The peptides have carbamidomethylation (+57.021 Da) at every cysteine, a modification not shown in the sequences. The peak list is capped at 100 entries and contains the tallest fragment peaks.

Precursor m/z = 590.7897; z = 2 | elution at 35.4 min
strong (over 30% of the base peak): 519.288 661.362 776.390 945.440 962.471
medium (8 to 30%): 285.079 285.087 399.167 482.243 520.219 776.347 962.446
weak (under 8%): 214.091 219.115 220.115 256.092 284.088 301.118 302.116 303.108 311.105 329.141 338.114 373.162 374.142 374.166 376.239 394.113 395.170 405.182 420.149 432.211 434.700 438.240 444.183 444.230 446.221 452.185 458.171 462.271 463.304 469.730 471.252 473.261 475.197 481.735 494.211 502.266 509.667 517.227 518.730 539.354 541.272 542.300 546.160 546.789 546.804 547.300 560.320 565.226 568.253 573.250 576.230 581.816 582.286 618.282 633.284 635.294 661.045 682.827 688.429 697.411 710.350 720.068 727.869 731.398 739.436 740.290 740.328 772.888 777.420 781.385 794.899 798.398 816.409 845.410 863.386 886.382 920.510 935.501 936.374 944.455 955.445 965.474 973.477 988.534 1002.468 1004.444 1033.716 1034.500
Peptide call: FAWDAAGSSLR
Conf.: 0.99
Mods: none; Formula: C53H77N15O16; Explained intensity: 49%; Bond coverage: 5 of 10; Organism: Caulobacter vibrioides; Observed mass: 1179.565 Da
Fragment ions: y4 462.271, y5 519.288, y7 661.362, y8 776.390, y9 962.471, y9++ 481.735, b2 219.115, b4 520.219, y5-NH3 502.266, y9-H2O 944.455, y9-NH3 945.440, b5-H2O 573.250, int. WD 302.116

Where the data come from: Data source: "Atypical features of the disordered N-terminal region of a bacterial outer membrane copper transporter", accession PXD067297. The biological material was derived from Caulobacter vibrioides NA1000. The sample: strain: NA1000; medium: PYE. Proteolysis: trypsin. Data acquired on timsTOF Pro.